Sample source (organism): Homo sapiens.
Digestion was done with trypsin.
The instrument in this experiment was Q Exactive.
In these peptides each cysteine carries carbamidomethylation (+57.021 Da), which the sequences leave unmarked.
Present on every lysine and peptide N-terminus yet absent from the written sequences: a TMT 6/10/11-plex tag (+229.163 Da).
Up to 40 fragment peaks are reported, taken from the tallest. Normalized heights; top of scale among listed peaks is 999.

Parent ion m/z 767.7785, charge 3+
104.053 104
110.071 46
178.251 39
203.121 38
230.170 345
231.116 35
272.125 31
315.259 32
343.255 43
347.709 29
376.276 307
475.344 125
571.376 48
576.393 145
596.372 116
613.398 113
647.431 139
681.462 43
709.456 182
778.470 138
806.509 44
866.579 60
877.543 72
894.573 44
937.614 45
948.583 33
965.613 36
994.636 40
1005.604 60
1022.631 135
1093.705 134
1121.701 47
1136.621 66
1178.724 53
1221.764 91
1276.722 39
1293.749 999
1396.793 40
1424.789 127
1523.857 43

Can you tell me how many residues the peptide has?
It has 18 residues.

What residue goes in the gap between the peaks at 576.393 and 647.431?
The residue matching the gap of 71.038 is alanine (A), residue mass 71.037.

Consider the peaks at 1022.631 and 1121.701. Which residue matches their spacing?
The separation is 99.070, consistent with valine (V) at residue mass 99.068.

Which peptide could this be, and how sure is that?
LNRLPAAGVGDMVMATVK (prob. 99%)

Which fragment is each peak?
376.276 -> y1, 475.344 -> y2, 576.393 -> y3, 647.431 -> y4, 778.470 -> y5, 877.543 -> y6, 343.255 -> b1, 613.398 -> b3, 894.573 -> b6, 965.613 -> b7, 1022.631 -> b8, 1121.701 -> b9, 1178.724 -> b10, 1293.749 -> b11, 1424.789 -> b12, 1523.857 -> b13, 596.372 -> b3-17, 709.456 -> b4-17, 806.509 -> b5-17, 948.583 -> b7-17, 1005.604 -> b8-17, 1276.722 -> b11-17, 315.259 -> a1, 866.579 -> a6, 937.614 -> a7, 994.636 -> a8, 1093.705 -> a9, 1396.793 -> a12, 203.121 -> internal MV-28, 231.116 -> internal MV, 272.125 -> internal VGD, 104.053 -> Imm-M, 230.170 -> tag ion

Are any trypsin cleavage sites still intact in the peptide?
Yes, 1: after R3.

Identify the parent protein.
Large ribosomal subunit protein uL14 (RPL23, P62829), residues 49 to 66.

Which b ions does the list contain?
b1, b3, b6, b7, b8, b9, b10, b11, b12 and b13.